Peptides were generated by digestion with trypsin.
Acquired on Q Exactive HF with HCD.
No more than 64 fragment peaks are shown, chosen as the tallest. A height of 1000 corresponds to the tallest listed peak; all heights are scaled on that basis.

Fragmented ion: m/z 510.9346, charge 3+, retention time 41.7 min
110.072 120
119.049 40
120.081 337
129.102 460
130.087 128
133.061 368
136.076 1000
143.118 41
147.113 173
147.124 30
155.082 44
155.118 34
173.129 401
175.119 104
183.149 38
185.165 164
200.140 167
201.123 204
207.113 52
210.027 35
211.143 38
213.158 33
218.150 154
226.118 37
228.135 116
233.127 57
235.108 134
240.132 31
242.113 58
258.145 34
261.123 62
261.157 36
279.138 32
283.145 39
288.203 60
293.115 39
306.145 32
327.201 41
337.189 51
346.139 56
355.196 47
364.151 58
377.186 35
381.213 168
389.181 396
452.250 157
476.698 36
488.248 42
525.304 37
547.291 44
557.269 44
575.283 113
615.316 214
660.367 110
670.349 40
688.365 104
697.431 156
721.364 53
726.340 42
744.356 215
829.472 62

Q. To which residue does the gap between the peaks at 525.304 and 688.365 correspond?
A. Gap of 163.061 observed, consistent with residue mass 163.063 for tyrosine (Y).

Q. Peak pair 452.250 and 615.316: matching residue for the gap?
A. Gap of 163.066 observed, consistent with residue mass 163.063 for tyrosine (Y).

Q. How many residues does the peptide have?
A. The peptide has 14 residues.

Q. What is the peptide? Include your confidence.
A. LPGSIGYVEYAYAK 99%

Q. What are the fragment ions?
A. 129.102 y1-H2O | 130.087 y1-NH3 | 136.076 immonium Y | 147.113 y1 | 183.149 a2 | 200.140 y2-H2O | 201.123 y2-NH3 | 211.143 b2 | 218.150 y2 | 240.132 internal GSI-H2O | 242.113 internal PGS | 258.145 internal GSI | 306.145 internal AYA | 327.201 a4 | 337.189 b4-H2O | 346.139 internal EYA-H2O | 355.196 b4 | 364.151 internal EYA | 381.213 y3 | 452.250 y4 | 525.304 b6 | 575.283 internal PGSIGY | 615.316 y5 | 660.367 a7 | 670.349 b7-H2O | 688.365 b7 | 726.340 y6-H2O | 744.356 y6

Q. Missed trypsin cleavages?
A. Zero missed sites.

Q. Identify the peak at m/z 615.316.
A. mz=615.316; ion=y5; description=the last 5 residues (YAYAK), charge 1+

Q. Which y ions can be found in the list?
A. y1, y2, y3, y4, y5 and y6.

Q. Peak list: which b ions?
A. b2, b4, b6 and b7.